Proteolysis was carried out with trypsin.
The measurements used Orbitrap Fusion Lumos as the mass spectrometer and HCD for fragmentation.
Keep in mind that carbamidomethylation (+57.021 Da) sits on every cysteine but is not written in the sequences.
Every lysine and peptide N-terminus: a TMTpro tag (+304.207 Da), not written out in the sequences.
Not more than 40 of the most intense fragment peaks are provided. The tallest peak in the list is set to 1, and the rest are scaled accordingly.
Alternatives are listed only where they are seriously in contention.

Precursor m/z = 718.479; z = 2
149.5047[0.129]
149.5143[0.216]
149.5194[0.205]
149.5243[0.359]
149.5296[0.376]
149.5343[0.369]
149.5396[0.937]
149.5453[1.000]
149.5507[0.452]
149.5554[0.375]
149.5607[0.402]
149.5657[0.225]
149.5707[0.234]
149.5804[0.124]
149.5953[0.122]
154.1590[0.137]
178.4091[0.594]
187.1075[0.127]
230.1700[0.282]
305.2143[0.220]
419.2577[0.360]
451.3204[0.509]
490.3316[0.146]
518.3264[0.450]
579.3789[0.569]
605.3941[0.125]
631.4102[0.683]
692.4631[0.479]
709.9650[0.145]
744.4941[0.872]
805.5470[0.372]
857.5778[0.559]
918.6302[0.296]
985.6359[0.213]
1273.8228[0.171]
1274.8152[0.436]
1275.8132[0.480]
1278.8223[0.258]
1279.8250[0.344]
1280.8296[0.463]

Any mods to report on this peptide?
None to report.

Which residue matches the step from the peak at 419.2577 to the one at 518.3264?
The spacing of 99.0687 matches valine (V), whose residue mass is 99.0684.

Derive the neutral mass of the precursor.
Taking the proton mass 1.00728 off the m/z and then multiplying by 2 gives 1434.943 Da.

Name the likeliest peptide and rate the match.
NVLLIQK
Estimated probability: 0.99

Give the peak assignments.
{"305.2143": "tag ion", "419.2577": "b1", "451.3204": "y1", "490.3316": "a2", "518.3264": "b2", "579.3789": "y2", "631.4102": "b3", "692.4631": "y3", "709.9650": "prec-NH3++", "744.4941": "b4", "805.5470": "y4", "857.5778": "b5", "918.6302": "y5", "985.6359": "b6"}

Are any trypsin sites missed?
No.